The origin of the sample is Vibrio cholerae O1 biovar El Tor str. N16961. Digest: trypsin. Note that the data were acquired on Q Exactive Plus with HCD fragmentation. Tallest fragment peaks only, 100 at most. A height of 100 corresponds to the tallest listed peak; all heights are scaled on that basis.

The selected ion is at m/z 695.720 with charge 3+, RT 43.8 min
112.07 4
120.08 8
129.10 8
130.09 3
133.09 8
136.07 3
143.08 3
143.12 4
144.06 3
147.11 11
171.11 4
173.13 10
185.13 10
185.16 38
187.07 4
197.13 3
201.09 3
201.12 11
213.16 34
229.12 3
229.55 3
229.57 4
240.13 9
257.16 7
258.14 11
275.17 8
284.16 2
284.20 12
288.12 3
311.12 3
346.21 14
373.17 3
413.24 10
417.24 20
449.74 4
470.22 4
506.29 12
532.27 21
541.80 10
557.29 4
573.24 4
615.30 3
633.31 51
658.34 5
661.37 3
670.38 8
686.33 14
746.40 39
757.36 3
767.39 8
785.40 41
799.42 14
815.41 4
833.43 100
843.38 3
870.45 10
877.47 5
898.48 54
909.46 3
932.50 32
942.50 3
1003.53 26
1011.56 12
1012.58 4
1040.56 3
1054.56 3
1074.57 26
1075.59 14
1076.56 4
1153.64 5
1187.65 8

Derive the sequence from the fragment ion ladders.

Precursor neutral mass is 2084.138 Da (m/z 695.720, charge state 3+).

y series, reading in from the C-terminus, initial value water plus a proton (19.018):
y1 147.11: +128.09 = K
y2 275.17: +128.06 = Q
y3 346.21: +71.04 = A
y4 417.24: +71.03 = A
y5 532.27: +115.03 = D
y6 633.31: +101.04 = T
y7 746.40: +113.09 = L/I
y8 833.43: +87.03 = S
y9 932.50: +99.07 = V
y10 1003.53: +71.03 = A
y11 1074.57: +71.04 = A
y12 1187.65: +113.08 = L/I
The whole peptide (MH+) lies 897.50 above the last y ion, matching an unread stretch

With a proton (1.007) as the starting point, the b ladder from the N-terminus reads:
b2 213.16: +212.15 = a gap (could be L/I + V, in either order)
b3 284.20: +71.04 = A
b4 413.24: +129.04 = E
b6 557.29: +144.05 = a gap (could be G + S, in either order)
b7 670.38: +113.09 = L/I
b8 785.40: +115.02 = D
b9 898.48: +113.08 = L/I
b10 1011.56: +113.08 = L/I
b12 1153.64: +142.08 = possibly A + A

These singly charged ions give only part of the sequence: [212.15 Da]AE[144.05 Da]LDLLAAVSLTDAAQK. Mass does not tell L from I, so L stands for either.

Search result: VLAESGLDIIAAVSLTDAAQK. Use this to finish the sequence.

VL accounts for the 212.15 gap (calc. 212.152).
SG accounts for the 144.05 gap (calc. 144.053).
The whole peptide comes to 2084.136 Da, against 2084.138 measured.

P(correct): 99%
Interpreted peaks: {"147.11": "y1+", "275.17": "y2+", "346.21": "y3+", "417.24": "y4+", "532.27": "y5+", "633.31": "y6+", "746.40": "y7+", "833.43": "y8+", "932.50": "y9+", "1003.53": "y10+", "1074.57": "y11+", "1187.65": "y12+", "213.16": "b2+", "284.20": "b3+", "413.24": "b4+", "557.29": "b6+", "670.38": "b7+", "785.40": "b8+", "898.48": "b9+", "1011.56": "b10+", "1153.64": "b12+", "129.10": "y1-H2O+", "130.09": "y1-NH3+", "257.16": "y2-H2O+", "258.14": "y2-NH3+", "815.41": "y8-H2O+", "767.39": "b8-H2O+", "185.16": "a2+", "143.08": "internal-AA", "143.12": "internal-GL-CO", "171.11": "internal-GL", "173.13": "internal-SL-CO", "185.13": "internal-LA", "187.07": "internal-DA", "201.09": "internal-AE", "201.12": "internal-SL", "229.12": "internal-LD", "288.12": "internal-AES", "373.17": "internal-SGLD"}